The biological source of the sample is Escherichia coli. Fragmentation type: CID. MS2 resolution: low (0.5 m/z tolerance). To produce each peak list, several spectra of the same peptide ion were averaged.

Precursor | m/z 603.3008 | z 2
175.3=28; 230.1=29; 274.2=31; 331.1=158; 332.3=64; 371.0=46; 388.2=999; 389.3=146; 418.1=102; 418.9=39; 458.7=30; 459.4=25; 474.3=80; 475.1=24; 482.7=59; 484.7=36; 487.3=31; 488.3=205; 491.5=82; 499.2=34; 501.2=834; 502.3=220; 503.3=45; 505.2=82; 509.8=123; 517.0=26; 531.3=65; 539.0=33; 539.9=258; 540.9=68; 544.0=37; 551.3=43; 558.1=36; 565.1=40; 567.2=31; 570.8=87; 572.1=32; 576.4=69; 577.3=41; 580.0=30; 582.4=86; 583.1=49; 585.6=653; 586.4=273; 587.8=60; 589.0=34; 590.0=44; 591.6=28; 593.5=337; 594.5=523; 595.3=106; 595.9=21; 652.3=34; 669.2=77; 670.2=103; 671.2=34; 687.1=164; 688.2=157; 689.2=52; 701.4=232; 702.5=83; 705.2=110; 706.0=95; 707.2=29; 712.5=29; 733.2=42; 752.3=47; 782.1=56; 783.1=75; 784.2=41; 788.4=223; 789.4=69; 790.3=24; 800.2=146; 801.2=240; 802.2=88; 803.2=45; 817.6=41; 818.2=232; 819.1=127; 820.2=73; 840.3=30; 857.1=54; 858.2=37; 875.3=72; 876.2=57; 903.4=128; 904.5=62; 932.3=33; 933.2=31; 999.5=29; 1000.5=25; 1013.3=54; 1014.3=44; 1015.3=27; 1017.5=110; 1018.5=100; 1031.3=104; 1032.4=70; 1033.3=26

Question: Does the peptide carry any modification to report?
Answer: Nope.

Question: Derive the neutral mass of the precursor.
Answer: 1204.587 Da, calculated as (m/z − 1.00728) × 2.

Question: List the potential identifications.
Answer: GMNDSTVLGGVR, very strong

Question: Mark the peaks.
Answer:
* 274.2 = y(2)
* 331.1 = y(3)
* 388.2 = y(4)
* 389.3 = y(4) isotope
* 418.1 = b(4)
* 501.2 = y(5)
* 502.3 = y(5) isotope
* 505.2 = b(5)
* 594.5 = precursor-H2O++
* 687.1 = b(7)-H2O
* 701.4 = y(7)
* 702.5 = y(7) isotope
* 705.2 = b(7)
* 788.4 = y(8)
* 789.4 = y(8) isotope
* 800.2 = b(8)-H2O
* 801.2 = b(8)-NH3
* 802.2 = b(8)-NH3 isotope
* 818.2 = b(8)
* 819.1 = b(8) isotope
* 875.3 = b(9)
* 903.4 = y(9)
* 904.5 = y(9) isotope
* 932.3 = b(10)
* 999.5 = y(10)-H2O
* 1013.3 = b(11)-H2O
* 1017.5 = y(10)
* 1031.3 = b(11)
* 1032.4 = b(11) isotope

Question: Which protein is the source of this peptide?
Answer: L-arabinose-binding periplasmic protein (araF, P02924), residues 226 to 237.